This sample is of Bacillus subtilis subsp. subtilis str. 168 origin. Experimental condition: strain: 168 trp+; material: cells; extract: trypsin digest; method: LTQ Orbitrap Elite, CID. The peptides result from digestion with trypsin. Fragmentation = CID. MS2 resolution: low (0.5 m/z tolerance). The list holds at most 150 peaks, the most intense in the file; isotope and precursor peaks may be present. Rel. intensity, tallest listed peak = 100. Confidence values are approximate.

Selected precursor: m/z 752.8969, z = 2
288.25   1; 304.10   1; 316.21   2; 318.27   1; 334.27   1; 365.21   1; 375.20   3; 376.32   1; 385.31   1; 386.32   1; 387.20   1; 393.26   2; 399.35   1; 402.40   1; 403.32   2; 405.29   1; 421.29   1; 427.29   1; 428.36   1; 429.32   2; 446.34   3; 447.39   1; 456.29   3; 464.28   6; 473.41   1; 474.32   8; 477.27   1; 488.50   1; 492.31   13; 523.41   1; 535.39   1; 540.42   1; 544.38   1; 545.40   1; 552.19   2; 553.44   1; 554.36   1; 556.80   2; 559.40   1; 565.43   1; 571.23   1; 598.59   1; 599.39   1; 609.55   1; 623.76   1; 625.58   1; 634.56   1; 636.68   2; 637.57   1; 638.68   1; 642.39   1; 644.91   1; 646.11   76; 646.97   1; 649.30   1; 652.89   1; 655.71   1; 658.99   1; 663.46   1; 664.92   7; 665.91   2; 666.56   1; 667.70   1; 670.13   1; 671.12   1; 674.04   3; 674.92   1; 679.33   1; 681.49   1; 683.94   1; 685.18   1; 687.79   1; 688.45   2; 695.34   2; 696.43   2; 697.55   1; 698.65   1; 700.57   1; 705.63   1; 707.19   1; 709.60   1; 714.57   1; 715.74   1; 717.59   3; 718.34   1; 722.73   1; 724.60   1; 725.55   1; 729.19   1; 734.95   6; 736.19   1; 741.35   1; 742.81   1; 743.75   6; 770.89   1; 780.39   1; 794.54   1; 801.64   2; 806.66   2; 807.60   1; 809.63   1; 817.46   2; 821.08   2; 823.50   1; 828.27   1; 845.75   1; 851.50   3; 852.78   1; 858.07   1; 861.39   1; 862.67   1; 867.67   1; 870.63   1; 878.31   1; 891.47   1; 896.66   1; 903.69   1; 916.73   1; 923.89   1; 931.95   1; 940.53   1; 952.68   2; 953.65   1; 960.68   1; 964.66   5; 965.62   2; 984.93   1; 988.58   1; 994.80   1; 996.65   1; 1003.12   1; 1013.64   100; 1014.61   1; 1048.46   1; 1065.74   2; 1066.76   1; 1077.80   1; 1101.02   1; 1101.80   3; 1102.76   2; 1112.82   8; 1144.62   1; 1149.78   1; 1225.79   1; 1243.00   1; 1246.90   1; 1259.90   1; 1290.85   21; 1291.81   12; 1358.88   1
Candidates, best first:
* ASSFVPDIEAEVIK	0.99
Mods: none
Calculated monoisotopic mass: 1503.7821 Da
Error: -1.9 ppm
Intensity explained: 37%
Species: Bacillus subtilis
Observed mass: 1503.779 Da
Explained peaks: [(688.45, "y6"), (1013.64, "y9 +PDI"), (1112.82, "y10 +V"), (674.04, "y12++ +SF"), (717.59, "y13++ +S"), (492.31, "b5"), (817.46, "b8 +PDI"), (664.92, "y12-H2O++"), (375.20, "b4-H2O"), (474.32, "b5-H2O"), (464.28, "a5"), (376.32, "b4-H2O isotope"), (1014.61, "y9 isotope")]